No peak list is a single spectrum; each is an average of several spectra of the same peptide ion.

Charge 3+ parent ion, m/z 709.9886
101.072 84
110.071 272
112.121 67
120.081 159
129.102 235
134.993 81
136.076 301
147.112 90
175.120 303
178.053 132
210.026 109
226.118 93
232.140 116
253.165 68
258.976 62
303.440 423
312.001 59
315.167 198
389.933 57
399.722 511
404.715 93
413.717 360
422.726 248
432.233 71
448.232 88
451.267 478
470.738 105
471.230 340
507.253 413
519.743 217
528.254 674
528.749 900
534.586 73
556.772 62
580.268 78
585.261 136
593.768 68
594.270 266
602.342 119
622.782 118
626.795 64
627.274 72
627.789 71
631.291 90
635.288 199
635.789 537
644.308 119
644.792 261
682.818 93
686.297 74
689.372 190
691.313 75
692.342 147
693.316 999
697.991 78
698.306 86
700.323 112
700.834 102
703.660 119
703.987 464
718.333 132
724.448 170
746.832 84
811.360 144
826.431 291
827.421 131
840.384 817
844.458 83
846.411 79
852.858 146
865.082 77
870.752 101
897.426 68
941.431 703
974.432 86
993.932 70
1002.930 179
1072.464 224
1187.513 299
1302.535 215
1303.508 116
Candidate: AGFRLGSHN[Deamidated]DMTFGEGTSSR
How sure: 99%
Other contenders: n/a
Formula: C88H134N28O32S
Monoisotopic mass: 2126.9440 Da
From protein: Antigen 43 (flu, P39180)
Residues: 920-939
Organism: Escherichia coli
Order taken from the database: A1-R4, L5-G6, G16-S19
Assignments:
101.072	a2
110.071	imm. H
120.081	imm. F
175.120	y1
404.715	b8-H2O²⁺
413.717	b8²⁺
432.233	b4
471.230	b9²⁺
507.253	y5
519.743	b10-H2O²⁺
528.749	b10²⁺
585.261	b11-H2O²⁺
594.270	b11²⁺
602.342	b6
635.789	b12-H2O²⁺
644.792	b12²⁺
689.372	b7
693.316	y7
703.987	precursor-H2O³⁺
718.333	b13²⁺
746.832	b14²⁺
811.360	b15²⁺
826.431	b8
827.421	b8 M+1
840.384	y8
941.431	b9
1072.464	y10
1187.513	b11
1302.535	y12

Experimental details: organism=Escherichia coli. The peptide ions were fragmented by HCD.